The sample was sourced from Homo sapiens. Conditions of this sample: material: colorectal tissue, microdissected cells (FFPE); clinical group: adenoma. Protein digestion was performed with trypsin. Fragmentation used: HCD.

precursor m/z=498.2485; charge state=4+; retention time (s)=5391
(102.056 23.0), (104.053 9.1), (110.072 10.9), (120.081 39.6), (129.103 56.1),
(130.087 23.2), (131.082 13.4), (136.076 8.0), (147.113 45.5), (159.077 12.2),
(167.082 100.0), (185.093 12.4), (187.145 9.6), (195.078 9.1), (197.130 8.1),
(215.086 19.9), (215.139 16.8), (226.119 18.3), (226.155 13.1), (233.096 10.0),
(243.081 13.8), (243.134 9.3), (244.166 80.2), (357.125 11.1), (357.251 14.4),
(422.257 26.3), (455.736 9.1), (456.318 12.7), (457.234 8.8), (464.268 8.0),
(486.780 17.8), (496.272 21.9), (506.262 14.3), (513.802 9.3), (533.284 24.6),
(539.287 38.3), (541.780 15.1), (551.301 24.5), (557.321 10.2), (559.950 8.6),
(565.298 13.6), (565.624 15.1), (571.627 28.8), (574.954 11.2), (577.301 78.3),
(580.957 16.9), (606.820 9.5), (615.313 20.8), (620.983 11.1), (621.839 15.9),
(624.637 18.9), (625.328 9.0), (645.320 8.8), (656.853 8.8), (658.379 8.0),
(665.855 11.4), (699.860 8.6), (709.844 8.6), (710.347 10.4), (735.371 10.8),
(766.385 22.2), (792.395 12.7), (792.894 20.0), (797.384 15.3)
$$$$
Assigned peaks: y14^3+ (577.301) | y1-H2O (129.103) | y1 (147.113) | y13^3+ (539.287) | y7^2+ (422.257) | y9^2+ (551.301) | y1-NH3 (130.087) | a1 (102.056) | y12^3+ (496.272) | y8^2+ (486.780) | b2-H2O (243.081) | y2^2+ (131.082) | y11^2+ (665.855) | y15^3+ (620.983) | b3-H2O (357.125) | a2 (233.096) | y10-NH3^2+ (606.820) | imm(M) (104.053) | y11-H2O^2+ (656.853)
Top hit: EMNERTQEELRELANK, 99%
Calculated monoisotopic mass: 1988.9586 Da
Share of listed intensity explained: 37%
Measured neutral mass: 1988.965 Da
Order taken from the database: T6-Q7, L10-A14